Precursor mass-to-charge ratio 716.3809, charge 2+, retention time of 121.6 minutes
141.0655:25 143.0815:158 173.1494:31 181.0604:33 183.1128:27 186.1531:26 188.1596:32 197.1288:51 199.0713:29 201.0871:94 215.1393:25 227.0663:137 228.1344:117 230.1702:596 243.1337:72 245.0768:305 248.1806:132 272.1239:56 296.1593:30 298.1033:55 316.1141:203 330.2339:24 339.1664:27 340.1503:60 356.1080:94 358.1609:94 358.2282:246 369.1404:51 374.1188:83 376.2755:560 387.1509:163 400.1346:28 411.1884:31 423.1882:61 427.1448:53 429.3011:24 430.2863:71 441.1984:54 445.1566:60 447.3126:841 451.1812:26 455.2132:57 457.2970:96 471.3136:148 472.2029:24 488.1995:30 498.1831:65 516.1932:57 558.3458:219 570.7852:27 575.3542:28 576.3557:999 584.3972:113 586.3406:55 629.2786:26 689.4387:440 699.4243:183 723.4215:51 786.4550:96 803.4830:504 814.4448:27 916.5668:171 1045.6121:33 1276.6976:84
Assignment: AAEDELNIEAK(+229.16)
P(correct): 99%
Molecular formula: C58[13C]4H103N14[15N]O23; Explained intensity: 78%; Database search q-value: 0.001; From protein: Mitochondrial inner membrane m-AAA protease component paraplegin (SPG7, Q9UQ90); Neutral mass: 1430.747 Da; Stretches of unproven order: none
Marked peaks: 143.08 -> b2 | 201.09 -> internal AE | 215.14 -> internal EL-CO | 227.07 -> internal ED-H2O | 228.13 -> internal LN | 230.17 -> whole tag | 243.13 -> internal EL | 245.08 -> internal ED | 272.12 -> b3 | 298.10 -> internal AED-H2O | 316.11 -> internal AED | 340.15 -> internal DEL-H2O | 356.11 -> internal EDE-H2O | 358.16 -> internal DEL | 369.14 -> b4-H2O | 374.12 -> internal EDE | 376.28 -> y1 | 387.15 -> b4 | 429.30 -> y2-H2O | 430.29 -> y2-NH3 | 445.16 -> internal AEDE | 447.31 -> y2 | 472.20 -> internal DELN | 488.20 -> a5 | 498.18 -> b5-H2O | 516.19 -> b5 | 558.35 -> y3-H2O | 576.36 -> y3 | 629.28 -> b6 | 689.44 -> y4 | 786.46 -> y5-NH3 | 803.48 -> y5 | 916.57 -> y6 | 1045.61 -> y7

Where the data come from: Source organism: Homo sapiens. Sample details: material: lung tissue; clinical group: never-smoker lung adenocarcinoma without EGFR or ALK alteration; extract: tryptic peptides, high-pH reversed-phase fraction, global proteome; fraction: 21. Protease used: trypsin. Mass spectrometer: Q Exactive. Fragmentation method: HCD.